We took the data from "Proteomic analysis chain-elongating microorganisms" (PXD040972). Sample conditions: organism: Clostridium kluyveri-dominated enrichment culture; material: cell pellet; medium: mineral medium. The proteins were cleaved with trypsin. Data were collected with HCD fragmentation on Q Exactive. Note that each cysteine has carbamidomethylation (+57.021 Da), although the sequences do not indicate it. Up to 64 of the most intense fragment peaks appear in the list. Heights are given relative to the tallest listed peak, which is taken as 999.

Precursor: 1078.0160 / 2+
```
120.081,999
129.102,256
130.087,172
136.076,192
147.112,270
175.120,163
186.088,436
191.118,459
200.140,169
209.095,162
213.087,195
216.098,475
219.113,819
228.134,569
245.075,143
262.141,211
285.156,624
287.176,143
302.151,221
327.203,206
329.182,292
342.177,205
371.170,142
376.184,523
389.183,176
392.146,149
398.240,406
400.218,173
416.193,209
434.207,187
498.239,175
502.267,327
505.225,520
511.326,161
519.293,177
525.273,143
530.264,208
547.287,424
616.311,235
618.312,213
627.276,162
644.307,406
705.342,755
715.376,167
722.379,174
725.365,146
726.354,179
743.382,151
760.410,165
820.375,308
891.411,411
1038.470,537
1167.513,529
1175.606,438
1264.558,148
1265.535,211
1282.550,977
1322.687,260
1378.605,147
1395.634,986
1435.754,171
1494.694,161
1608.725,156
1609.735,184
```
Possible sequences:
1. FATNLNVLN[+0.9840]EFADSLENDK	confident, 99%
PTMs: deamidation on N9 | Elemental formula: C94H143N23O35 | Calculated monoisotopic mass: 2154.0117 Da | Precursor mass error: +2.7 ppm | Cleavages seen: 16 of 18 | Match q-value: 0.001 | Precursor neutral mass: 2154.017 Da
What each peak is: 120.081 = immonium F, 1395.634 = y12, 1282.550 = y11, 219.113 = b2, 705.342 = y6, 228.134 = internal NL, 1038.470 = y9, 1167.513 = y10, 376.184 = y3, 505.225 = y4, 216.098 = internal TN, 191.118 = a2, 547.287 = b5, 891.411 = y8, 644.307 = b6-NH3, 820.375 = y7, 329.182 = internal TNL, 147.112 = y1, 129.102 = y1-H2O, 302.151 = b3-H2O, 618.312 = y5, 262.141 = y2, 1265.535 = y11-NH3, 416.193 = b4-H2O, 530.264 = b5-NH3, 327.203 = internal LNV, 342.177 = internal NLN, 434.207 = b4, 1609.735 = y14 13C, 519.293 = a5, 400.218 = internal ATNL, 130.087 = y1-NH3, 200.140 = internal NL-CO, 760.410 = b7, 1494.694 = y13, 1608.725 = y14, 743.382 = b7-NH3, 392.146 = internal N[+0.9840]EF, 1378.605 = y12-NH3, 245.075 = internal N[+0.9840]E